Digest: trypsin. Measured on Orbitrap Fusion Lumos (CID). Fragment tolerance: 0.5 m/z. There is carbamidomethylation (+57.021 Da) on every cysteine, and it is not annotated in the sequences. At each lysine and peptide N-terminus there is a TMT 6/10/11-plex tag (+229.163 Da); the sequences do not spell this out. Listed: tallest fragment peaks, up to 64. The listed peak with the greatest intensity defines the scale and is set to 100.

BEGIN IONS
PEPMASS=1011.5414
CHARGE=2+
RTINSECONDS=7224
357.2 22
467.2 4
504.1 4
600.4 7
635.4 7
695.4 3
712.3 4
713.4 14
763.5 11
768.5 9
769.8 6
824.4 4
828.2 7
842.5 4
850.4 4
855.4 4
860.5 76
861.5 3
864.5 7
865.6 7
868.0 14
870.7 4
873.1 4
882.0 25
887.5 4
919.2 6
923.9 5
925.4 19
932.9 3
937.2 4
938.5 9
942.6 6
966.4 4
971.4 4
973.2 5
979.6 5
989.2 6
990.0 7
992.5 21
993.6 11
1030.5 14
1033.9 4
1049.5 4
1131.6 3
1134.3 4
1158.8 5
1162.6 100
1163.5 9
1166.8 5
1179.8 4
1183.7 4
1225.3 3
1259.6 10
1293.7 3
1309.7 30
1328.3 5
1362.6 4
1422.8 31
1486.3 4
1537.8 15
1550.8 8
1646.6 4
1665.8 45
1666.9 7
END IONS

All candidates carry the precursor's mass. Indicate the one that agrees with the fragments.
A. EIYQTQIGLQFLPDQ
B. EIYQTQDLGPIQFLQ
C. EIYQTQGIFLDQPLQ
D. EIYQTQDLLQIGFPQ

The answer is EIYQTQGIFLDQPLQ, option C. How many b and y ions does each candidate match? 10 for A, 8 for B, 19 for C and 8 for D.

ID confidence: 99%
Fragment annotation:
- 357.2: y3
- 467.2: y4-H2O
- 600.4: y5
- 635.4: b3
- 695.4: y6-H2O
- 713.4: y6
- 763.5: b4
- 842.5: y7-H2O
- 860.5: y7
- 861.5: y7 isotope
- 864.5: b5
- 992.5: b6
- 993.6: b6 isotope
- 1030.5: y9
- 1049.5: b7
- 1158.8: y10
- 1162.6: b8
- 1163.5: b8 isotope
- 1259.6: y11
- 1309.7: b9
- 1422.8: b10
- 1537.8: b11
- 1550.8: y13
- 1665.8: b12
- 1666.9: b12 isotope